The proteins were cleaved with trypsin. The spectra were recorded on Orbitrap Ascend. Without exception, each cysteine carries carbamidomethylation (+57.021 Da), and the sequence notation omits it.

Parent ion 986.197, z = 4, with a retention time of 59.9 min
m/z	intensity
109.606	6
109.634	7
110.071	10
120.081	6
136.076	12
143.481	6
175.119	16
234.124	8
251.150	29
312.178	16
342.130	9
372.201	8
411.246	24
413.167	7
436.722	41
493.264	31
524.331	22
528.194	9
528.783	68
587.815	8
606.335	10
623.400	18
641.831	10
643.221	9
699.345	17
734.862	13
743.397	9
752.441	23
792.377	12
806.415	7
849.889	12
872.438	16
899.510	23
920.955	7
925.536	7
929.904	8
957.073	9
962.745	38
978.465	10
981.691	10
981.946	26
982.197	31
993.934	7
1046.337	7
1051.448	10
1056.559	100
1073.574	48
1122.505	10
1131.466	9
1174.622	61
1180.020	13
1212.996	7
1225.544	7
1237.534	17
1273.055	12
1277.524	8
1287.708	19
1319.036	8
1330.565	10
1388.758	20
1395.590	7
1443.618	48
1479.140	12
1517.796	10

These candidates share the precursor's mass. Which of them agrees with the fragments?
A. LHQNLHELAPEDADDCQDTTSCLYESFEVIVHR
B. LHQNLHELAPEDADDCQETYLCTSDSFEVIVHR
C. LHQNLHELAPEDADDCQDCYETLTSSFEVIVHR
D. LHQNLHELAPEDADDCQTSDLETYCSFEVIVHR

Answer: C, LHQNLHELAPEDADDCQDCYETLTSSFEVIVHR.

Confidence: 0.99
Annotated peaks: 110.071 immonium H, 120.081 immonium F, 136.076 immonium Y, 175.119 y1, 251.150 b2, 312.178 y2, 342.130 int(PED), 372.201 b6²⁺, 411.246 y3, 413.167 int(APED), 436.722 b7²⁺, 493.264 b8²⁺, 524.331 y4, 528.194 int(PEDAD), 528.783 b9²⁺, 587.815 y10²⁺, 606.335 b5, 623.400 y5, 641.831 b11²⁺, 643.221 int(PEDADD), 699.345 b12²⁺, 734.862 b13²⁺, 743.397 b6, 752.441 y6, 792.377 b14²⁺, 849.889 b15²⁺, 872.438 b7, 899.510 y7, 920.955 y15²⁺, 929.904 b16²⁺, 957.073 b24³⁺, 962.745 y24³⁺, 978.465 y16²⁺, 981.691 parent-H2O⁴⁺, 981.946 parent-NH3⁴⁺, 982.197 parent-NH3⁴⁺+i, 993.934 b17²⁺, 1051.448 b18²⁺, 1056.559 b9, 1073.574 y9, 1122.505 y18²⁺, 1131.466 b19²⁺, 1174.622 y10, 1180.020 y19²⁺, 1212.996 b20²⁺, 1237.534 y20²⁺, 1273.055 y21²⁺, 1277.524 b21²⁺, 1287.708 y11, 1319.036 b22-H2O²⁺, 1330.565 y22²⁺, 1388.758 y12, 1443.618 y24²⁺, 1479.140 y25²⁺, 1517.796 y13